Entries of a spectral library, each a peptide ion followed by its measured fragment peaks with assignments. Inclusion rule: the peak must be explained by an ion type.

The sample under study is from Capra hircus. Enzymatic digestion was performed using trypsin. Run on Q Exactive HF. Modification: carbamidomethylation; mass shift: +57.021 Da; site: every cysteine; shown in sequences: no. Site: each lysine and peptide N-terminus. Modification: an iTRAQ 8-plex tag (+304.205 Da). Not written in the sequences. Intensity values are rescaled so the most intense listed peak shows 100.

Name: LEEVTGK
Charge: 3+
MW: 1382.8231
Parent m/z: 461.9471
775.446=10 "b4"
747.455=5 "a4"
676.378=100 "b3"
648.384=21 "a3"
609.386=35 "y3"
547.335=78 "b2"
519.346=12 "a2"
508.336=62 "y2"
451.314=63 "y1"
418.293=77 "b1"
390.299=10 "a1"
305.208=32 "intact tag"
226.162=5 "y1 2+"
102.055=64 "immonium E"
Probability: 98%

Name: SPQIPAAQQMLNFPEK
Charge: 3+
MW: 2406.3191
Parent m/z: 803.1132
969.557=17 "b7"
938.538=8 "y5"
898.529=16 "b6"
824.484=10 "y4"
730.436=94 "b4"
702.444=33 "a4"
677.411=76 "y3"
617.355=69 "b3"
580.357=16 "y2"
496.251=28 "int. PAAQQ"
451.314=47 "y1"
392.240=100 "b1"
368.194=32 "int. PAAQ"
339.206=30 "y3 2+"
328.163=9 "int. AQQ"
305.210=19 "intact tag"
240.135=21 "int. PAA"
104.053=9 "immonium M"
101.071=34 "immonium Q"
Probability: 99%